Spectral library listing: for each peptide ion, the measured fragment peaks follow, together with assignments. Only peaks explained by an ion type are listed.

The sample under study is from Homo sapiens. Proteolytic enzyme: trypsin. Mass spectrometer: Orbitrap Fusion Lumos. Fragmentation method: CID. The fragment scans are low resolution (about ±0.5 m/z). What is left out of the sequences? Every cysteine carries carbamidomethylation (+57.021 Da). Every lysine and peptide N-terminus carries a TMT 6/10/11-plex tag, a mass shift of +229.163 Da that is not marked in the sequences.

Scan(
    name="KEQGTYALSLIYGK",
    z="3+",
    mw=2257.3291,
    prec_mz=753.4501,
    peak_list={832.03: (1000, "b11^2"), 596.44: (998, "y3"), 766.48: (781, "b10-18^2"), 718.99: (722, "b9^2"), 675.51: (636, "b8^2"), 775.64: (636, "b10^2"), 913.64: (499, "b12^2"), 618.95: (463, "b7^2"), 433.35: (451, "y2"), 909.63: (323, "y6"), 822.59: (183, "y5"), 942.11: (166, "b13^2"), 583.40: (160, "b6^2"), 376.37: (140, "y1"), 823.66: (101, "y5 13C"), 597.35: (94, "y3 13C"), 910.53: (51, "y6 13C")}
)
Conf.: 99%

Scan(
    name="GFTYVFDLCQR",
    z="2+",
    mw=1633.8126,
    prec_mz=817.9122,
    peak_list={1059.64: (1000, "b7"), 576.39: (893, "y4"), 797.48: (207, "b5"), 698.42: (159, "b4"), 809.16: (151, "prec-18^2"), 1201.64: (118, "y9"), 1172.70: (112, "b8"), 1100.59: (110, "y8"), 944.61: (106, "b6"), 838.52: (93, "y6"), 937.47: (91, "y7"), 535.35: (83, "b3"), 1348.75: (63, "y10"), 1460.77: (56, "b10"), 434.32: (56, "b2"), 691.47: (56, "y5"), 1332.76: (55, "b9"), 406.34: (45, "a2"), 769.49: (42, "a5"), 287.19: (38, "b1"), 559.40: (37, "y4-17"), 463.27: (33, "y3"), 670.41: (32, "a4"), 446.27: (25, "y3-17"), 507.37: (22, "a3")}
)
Conf.: 99%

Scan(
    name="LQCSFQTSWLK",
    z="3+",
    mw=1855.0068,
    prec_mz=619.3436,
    peak_list={675.73: (1000, "y3 or b9-18^2"), 489.39: (566, "y2"), 376.28: (465, "y1"), 582.65: (326, "b8-18^2"), 490.33: (203, "y2 13C"), 548.08: (146, "b7^2"), 377.32: (98, "y1 13C"), 1164.66: (86, "b8-17"), 591.72: (83, "b8^2"), 1163.59: (47, "b8-18"), 762.52: (38, "y4"), 1181.70: (24, "b8"), 993.54: (23, "b6")}
)
Conf.: 99%

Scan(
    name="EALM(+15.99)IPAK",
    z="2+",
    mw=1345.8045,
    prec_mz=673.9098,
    peak_list={544.41: (1000, "y3"), 657.38: (623, "y4"), 803.52: (503, "b5"), 543.38: (312, "b3"), 690.42: (264, "b4"), 664.95: (187, "prec-18^2"), 376.30: (181, "y1"), 447.34: (110, "y2")}
)
Conf.: 99%

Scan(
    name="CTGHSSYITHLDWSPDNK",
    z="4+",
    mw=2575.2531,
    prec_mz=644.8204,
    peak_list={625.77: (1000, "b14^3"), 938.16: (900, "b14^2"), 702.44: (835, "y4"), 929.15: (778, "b14-18^2"), 351.77: (743, "y4^2"), 534.70: (413, "b12^3"), 596.80: (345, "b13^3"), 490.35: (295, "y2"), 801.59: (244, "b12^2"), 789.49: (203, "y5"), 605.39: (201, "y3"), 946.62: (134, "y14^2"), 610.00: (123, "b9-18^2"), 376.27: (120, "y1"), 395.22: (113, "y5^2"), 703.44: (112, "y4 13C"), 902.95: (102, "y13^2"), 687.45: (80, "b10^2"), 548.35: (70, "b3"), 606.54: (59, "y3 13C"), 678.44: (59, "b10-18^2"), 792.45: (53, "b12-18^2")}
)
Conf.: 99%